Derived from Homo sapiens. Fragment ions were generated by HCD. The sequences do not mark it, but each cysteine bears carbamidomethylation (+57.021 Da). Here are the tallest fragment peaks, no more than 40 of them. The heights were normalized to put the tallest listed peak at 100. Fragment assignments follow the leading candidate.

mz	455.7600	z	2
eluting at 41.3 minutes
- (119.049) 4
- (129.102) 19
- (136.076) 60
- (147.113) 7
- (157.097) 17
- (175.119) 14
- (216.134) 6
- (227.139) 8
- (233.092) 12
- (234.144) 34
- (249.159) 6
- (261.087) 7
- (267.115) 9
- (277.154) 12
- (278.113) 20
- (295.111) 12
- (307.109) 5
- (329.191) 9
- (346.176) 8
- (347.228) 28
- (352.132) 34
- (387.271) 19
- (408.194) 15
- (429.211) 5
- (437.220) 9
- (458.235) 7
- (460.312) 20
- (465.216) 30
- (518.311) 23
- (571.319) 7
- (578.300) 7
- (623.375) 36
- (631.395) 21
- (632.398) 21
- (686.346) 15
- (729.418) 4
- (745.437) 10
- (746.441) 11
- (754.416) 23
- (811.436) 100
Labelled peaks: [(147.11, "y1 +K"), (234.14, "y2 +S"), (347.23, "y3 +I"), (460.31, "y4 +L"), (623.38, "y5 +Y"), (754.42, "y6 +M"), (811.44, "y7 +G"), (157.10, "b2 +VG"), (216.13, "y2-H2O"), (129.10, "a2"), (249.16, "YL-CO internal"), (267.12, "MY-CO internal"), (277.15, "YL internal"), (295.11, "MY internal"), (352.13, "GMY internal"), (408.19, "MYL internal"), (465.22, "GMYL internal"), (136.08, "Imm-Y")]
Leading candidate: VGMYLISK
Est. probability: 0.90
Modifications: none | Molecular formula: C42H71N9O11S | Calculated mass: 909.4994 Da | Precursor error: +6.7 ppm | Bonds covered: 7 of 7 | Protein: Asparagine synthetase [glutamine-hydrolyzing] (ASNS, P08243) | Residues: 343-350 | Measured neutral mass: 909.505 Da